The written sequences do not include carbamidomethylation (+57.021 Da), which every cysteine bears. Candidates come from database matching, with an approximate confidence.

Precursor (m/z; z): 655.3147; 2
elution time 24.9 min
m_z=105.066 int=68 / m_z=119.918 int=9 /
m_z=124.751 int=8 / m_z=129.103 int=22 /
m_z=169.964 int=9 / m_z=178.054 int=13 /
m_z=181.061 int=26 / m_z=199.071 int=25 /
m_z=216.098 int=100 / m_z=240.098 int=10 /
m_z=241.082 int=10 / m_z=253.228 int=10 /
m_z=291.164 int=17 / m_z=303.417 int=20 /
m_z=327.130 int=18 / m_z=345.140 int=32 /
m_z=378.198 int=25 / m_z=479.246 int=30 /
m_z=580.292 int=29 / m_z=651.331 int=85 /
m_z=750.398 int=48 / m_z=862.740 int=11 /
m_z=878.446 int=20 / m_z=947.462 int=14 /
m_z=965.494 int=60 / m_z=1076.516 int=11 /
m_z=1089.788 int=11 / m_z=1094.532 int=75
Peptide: SQESQVATTSGSK
Posterior probability: 0.99
Mods: none; Calculated monoisotopic mass: 1308.6157 Da; Mass error: -0.7 ppm; Explained intensity: 71%; Cleavages seen: 8 of 12; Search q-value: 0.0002; Precursor neutral mass: 1308.615 Da
Peak annotations:
y3 291.164
y4 378.198
y5 479.246
y6 580.292
y7 651.331
y8 750.398
y10 965.494
y11 1094.532
b2 216.098
b3 345.140
y1-H2O 129.103
y11-H2O 1076.516
b2-NH3 199.071
b3-H2O 327.130

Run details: Protein cleavage by trypsin. Instrument: Q Exactive, HCD.